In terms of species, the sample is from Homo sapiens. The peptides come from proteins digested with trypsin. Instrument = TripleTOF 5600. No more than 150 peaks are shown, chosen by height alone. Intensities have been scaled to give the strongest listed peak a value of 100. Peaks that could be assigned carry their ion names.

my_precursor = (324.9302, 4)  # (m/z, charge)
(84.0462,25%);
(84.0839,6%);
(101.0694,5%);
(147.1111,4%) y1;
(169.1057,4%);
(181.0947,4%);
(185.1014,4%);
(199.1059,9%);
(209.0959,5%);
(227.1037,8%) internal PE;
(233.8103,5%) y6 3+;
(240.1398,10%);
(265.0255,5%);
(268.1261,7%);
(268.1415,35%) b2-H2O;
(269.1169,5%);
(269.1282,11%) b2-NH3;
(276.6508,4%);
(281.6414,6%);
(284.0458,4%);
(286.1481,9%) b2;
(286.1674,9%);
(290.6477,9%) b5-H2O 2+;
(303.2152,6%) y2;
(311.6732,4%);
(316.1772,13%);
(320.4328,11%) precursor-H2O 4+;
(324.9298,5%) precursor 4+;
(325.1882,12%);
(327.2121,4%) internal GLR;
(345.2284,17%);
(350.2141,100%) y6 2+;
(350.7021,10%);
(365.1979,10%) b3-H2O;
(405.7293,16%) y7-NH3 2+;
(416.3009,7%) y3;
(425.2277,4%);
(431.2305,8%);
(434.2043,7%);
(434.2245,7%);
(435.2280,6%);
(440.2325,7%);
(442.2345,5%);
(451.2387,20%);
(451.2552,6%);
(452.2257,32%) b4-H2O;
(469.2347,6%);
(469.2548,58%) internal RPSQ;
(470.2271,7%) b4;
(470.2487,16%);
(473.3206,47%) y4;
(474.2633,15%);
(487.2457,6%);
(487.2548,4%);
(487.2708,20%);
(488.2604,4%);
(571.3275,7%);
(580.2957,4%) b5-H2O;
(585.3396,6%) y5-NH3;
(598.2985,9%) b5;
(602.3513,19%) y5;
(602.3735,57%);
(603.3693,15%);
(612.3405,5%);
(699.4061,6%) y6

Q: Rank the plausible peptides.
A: ERPSQPEGLRK
Probability correct: 0.99

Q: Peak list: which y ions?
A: y1, y2, y3, y4, y5 and y6.

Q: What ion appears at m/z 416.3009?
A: At m/z 416.3009 the ion is y3, which denotes the last 3 residues (LRK), charge 1+.